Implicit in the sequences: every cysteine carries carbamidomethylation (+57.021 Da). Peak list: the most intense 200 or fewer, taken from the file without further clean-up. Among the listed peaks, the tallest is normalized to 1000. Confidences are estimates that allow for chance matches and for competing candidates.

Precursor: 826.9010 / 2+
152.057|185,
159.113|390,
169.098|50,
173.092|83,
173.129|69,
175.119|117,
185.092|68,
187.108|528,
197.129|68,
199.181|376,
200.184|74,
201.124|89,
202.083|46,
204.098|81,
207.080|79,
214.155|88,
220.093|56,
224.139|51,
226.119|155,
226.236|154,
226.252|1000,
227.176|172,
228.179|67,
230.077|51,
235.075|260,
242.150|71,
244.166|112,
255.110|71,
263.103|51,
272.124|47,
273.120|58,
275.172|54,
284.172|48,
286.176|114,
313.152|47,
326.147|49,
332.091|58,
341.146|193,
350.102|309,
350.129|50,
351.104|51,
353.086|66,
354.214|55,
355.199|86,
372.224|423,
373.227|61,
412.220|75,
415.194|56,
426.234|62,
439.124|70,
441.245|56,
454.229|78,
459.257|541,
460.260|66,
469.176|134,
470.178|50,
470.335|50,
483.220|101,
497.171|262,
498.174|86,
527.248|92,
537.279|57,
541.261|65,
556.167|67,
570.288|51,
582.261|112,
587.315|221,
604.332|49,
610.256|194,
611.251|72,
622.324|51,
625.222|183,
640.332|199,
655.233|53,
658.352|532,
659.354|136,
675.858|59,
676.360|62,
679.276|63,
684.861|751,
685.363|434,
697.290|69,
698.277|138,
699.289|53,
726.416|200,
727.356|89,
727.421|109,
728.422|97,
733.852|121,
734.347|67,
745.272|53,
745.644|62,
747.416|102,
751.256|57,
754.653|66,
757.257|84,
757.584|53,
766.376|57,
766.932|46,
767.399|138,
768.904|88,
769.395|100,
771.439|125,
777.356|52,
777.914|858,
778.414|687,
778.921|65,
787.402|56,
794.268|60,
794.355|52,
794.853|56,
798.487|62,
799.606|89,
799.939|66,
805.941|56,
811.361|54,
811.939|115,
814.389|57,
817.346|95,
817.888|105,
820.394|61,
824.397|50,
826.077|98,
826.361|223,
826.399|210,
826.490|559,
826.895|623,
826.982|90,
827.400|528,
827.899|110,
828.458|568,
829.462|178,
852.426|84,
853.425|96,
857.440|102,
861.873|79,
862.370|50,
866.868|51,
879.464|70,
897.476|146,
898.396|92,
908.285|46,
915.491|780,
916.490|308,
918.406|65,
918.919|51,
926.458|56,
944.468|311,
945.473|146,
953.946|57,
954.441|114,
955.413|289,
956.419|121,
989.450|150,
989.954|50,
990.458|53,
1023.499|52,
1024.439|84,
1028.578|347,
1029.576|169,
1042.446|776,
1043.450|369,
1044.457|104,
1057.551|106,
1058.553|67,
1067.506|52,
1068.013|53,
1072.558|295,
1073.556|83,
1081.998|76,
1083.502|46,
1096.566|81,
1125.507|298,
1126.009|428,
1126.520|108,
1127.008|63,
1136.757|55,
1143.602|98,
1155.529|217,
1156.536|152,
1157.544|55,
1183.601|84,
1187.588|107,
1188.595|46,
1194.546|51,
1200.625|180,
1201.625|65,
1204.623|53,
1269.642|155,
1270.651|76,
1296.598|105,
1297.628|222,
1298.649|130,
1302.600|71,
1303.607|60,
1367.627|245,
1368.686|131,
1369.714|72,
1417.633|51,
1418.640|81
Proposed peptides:
* SVVS[Phospho]GDLSGLAQSPQK (very high)
PTMs: phosphorylation on S4; Molecular formula: C66H114N19O28P; Theoretical neutral mass: 1651.7818 Da; Neutral mass: 1651.787 Da
Assignments: 275.172 [y2] | 372.224 [y3] | 459.257 [y4] | 587.315 [y5] | 658.352 [y6] | 771.439 [y7] | 915.491 [y9] | 1028.578 [y10] | 1143.602 [y11] | 1200.625 [y12] | 1367.627 [y13] | 733.852 [y14^2] | 187.108 [b2] | 286.176 [b3] | 625.222 [b6] | 1194.546 [b12] | 354.214 [y3-H2O] | 441.245 [y4-H2O] | 570.288 [y5-NH3] | 1269.642 [y13-H3PO4] | 684.861 [y14-H3PO4^2] | 169.098 [b2-H2O] | 355.199 [b4-H3PO4] | 412.220 [b5-H3PO4] | 527.248 [b6-H3PO4] | 640.332 [b7-H3PO4] | 727.356 [b8-H3PO4] | 897.476 [b10-H3PO4] | 1096.566 [b12-H3PO4] | 1183.601 [b13-H3PO4] | 159.113 [a2] | 777.914 [prec-H3PO4^2] | 817.888 [prec-H2O^2] | 826.895 [prec^2] | 173.129 [LS-CO internal] | 185.092 [SP internal] | 201.124 [LS internal] | 226.119 [PQ internal] | 242.150 [GLA internal] | 313.152 [QSP internal] | 439.124 [VS[Phospho]GD internal] | 373.227 [y3 isotope] | 460.260 [y4 isotope] | 659.354 [y6 isotope] | 685.363 [y14-H3PO4^2 isotope] | 734.347 [y14^2 isotope] | 778.414 [prec-H3PO4^2 isotope] | 778.921 [prec-H3PO4^2 2nd isotope] | 827.400 [prec^2 isotope] | 827.899 [prec^2 2nd isotope] | 916.490 [y9 isotope] | 1029.576 [y10 isotope] | 1201.625 [y12 isotope] | 1270.651 [y13-H3PO4 isotope]

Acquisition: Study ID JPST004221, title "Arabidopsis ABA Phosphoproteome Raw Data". The sample derives from Arabidopsis thaliana. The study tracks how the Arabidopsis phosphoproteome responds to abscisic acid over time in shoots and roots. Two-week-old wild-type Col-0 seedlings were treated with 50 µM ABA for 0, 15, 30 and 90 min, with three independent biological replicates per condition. Recorded for this sample: strain: Col-0; genotype: wild type; material: shoot; treatment: abscisic acid (ABA); dose: 50 µM; time: 90 min; extract: phosphopeptide enrichment (HAMMOC). Proteins were cut into peptides with trypsin. Fragmentation by HCD; spectra measured on Q Exactive.